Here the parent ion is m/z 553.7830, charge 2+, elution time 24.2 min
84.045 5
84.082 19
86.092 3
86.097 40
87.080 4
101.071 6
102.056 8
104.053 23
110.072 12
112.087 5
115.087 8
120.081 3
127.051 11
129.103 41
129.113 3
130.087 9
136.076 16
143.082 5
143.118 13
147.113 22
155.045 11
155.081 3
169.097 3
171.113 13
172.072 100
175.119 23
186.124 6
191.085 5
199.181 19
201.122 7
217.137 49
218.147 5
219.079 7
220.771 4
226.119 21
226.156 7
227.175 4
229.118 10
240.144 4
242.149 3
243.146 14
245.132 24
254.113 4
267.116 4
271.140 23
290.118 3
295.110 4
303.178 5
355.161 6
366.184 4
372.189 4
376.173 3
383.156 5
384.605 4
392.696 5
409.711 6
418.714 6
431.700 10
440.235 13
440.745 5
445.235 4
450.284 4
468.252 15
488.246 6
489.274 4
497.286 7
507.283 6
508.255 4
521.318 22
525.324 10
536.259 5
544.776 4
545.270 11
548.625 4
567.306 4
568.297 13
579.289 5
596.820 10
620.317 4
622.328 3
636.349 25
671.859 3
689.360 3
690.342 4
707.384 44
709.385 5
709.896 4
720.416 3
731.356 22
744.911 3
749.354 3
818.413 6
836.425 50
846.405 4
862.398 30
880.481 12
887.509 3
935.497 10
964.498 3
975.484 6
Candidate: GNVEADAFRK
P(correct): 0.99
Modified residues: none; Elemental formula: C47H75N15O16; Explained intensity: 43%; Cleavages seen: 7 of 9; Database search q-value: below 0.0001; From protein: F-box only protein 22 (FBXO22, Q8NEZ5); Residues: 338-347; Organism: Homo sapiens; Order not shown by the fragments: G1-N2, F8-R9
Peak labels:
- y1 +K, 147.113
- y3 +FR, 450.284
- y4 +A, 521.318
- y5 +D, 636.349
- y6 +A, 707.384
- y7 +E, 836.425
- y7^2+, 418.714
- y8 +V, 935.497
- y8^2+, 468.252
- b2 +GN, 172.072
- b3 +V, 271.140
- y1-18, 129.103
- y1-17, 130.087
- y7-18, 818.413
- y7-18^2+, 409.711
- b2-17, 155.045
- b3-17, 254.113
- b4-17, 383.156
- a3, 243.146
- precursor-18^2+, 544.776
- precursor-17^2+, 545.270
- immonium E-18, 84.045
- immonium K-17, 84.082
- immonium E, 102.056
- immonium R-17, 112.087
- immonium F, 120.081
- immonium R, 129.113

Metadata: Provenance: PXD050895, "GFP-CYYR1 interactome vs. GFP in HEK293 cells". Species of origin: Homo sapiens. Sample conditions: strain: HEK293; material: cell lysate; extract: GFP-Trap affinity pull-down. The enzyme used for digestion was trypsin. Run on Q Exactive HF-X, fragmented with HCD.